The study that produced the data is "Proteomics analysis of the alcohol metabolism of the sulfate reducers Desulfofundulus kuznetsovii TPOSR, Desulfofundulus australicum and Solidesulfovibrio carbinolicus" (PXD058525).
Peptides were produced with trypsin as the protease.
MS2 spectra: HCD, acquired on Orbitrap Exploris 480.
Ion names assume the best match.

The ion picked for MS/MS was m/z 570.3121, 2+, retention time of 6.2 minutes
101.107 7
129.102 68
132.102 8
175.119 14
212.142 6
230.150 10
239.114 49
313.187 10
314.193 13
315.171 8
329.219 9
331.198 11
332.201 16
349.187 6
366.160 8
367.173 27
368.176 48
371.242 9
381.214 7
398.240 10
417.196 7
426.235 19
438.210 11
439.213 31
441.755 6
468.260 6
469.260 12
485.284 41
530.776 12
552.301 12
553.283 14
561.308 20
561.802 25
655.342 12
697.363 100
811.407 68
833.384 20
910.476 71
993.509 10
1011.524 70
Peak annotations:
y1 +R 175.119
y3 +PV 371.242
y4 +N 485.284
y6 +PD 697.363
y6^2 349.187
y7 +N 811.407
y8 +V 910.476
y9 +T 1011.524
b2 +KT 230.150
b3 +V 329.219
b6 +NPD 655.342
y4-17 468.260
y9-18 993.509
b2-18 212.142
b4-17 426.235
a1 101.107
p-18^2 561.308
p-17^2 561.802
Putative IDs:
#1 KTVNPDNPVR | 99%
Mods: none | Matched intensity: 55% | Cleavages seen: 7 of 9 | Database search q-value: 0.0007 | Source protein: Carbon monoxide dehydrogenase (SAMN02745219_00981, A0A1M6DNC7) | Precursor neutral mass: 1138.610 Da | Specificity: one end was not made by the enzyme | Order not fixed by the main ion series: P5-D6, P8-V9